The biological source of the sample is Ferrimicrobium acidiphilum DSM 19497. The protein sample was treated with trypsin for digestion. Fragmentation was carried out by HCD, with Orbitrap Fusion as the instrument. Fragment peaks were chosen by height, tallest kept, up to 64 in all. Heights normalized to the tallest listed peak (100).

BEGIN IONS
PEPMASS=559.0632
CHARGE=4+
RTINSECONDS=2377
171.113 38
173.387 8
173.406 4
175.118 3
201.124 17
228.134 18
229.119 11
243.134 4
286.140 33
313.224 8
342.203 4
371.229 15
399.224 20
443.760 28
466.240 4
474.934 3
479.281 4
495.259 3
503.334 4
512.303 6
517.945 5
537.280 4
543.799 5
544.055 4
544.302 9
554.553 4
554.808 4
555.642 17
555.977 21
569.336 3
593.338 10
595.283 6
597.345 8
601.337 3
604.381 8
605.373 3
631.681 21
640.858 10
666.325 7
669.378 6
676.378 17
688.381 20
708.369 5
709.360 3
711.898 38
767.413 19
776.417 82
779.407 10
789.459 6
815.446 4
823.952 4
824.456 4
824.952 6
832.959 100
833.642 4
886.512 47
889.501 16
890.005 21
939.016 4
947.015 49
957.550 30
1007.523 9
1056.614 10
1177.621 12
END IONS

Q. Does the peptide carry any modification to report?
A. None.

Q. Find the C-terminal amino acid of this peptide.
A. That is arginine (R).

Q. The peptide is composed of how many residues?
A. It has 22 residues.

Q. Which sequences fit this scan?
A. AVGLDIIEAASHVAPGQTSLKR
Probability correct: 99%
Not ruled out: none close

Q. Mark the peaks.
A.
175.118,y1
503.334,y4
604.381,y5
789.459,y7
886.512,y8
443.760,y8^2
957.550,y9
479.281,y9^2
1056.614,y10
597.345,y11^2
640.858,y12^2
676.378,y13^2
711.898,y14^2
474.934,y14^3
776.417,y15^2
517.945,y15^3
832.959,y16^2
555.642,y16^3
889.501,y17^2
593.338,y17^3
947.015,y18^2
631.681,y18^3
669.378,y19^3
688.381,y20^3
171.113,b2
228.134,b3
569.336,b6
1177.621,b12
815.446,b17^2
767.413,y15-H2O^2
823.952,y16-H2O^2
824.456,y16-NH3^2
554.553,p-H2O^4
554.808,p-NH3^4
201.124,internal SL
229.119,internal LD
243.134,internal IE
286.140,internal GLD
342.203,internal LDI
399.224,internal GLDI
555.977,y16^3 isotope
824.952,y16-NH3^2 isotope
890.005,y17^2 isotope

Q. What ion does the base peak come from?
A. Ion y16^2 is the peak at m/z 832.959: the last 16 residues (IEAASHVAPGQTSLKR), charge 2+.

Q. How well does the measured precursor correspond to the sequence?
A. The calculated value is m/z 559.0629, and the resulting error is +0.5 ppm.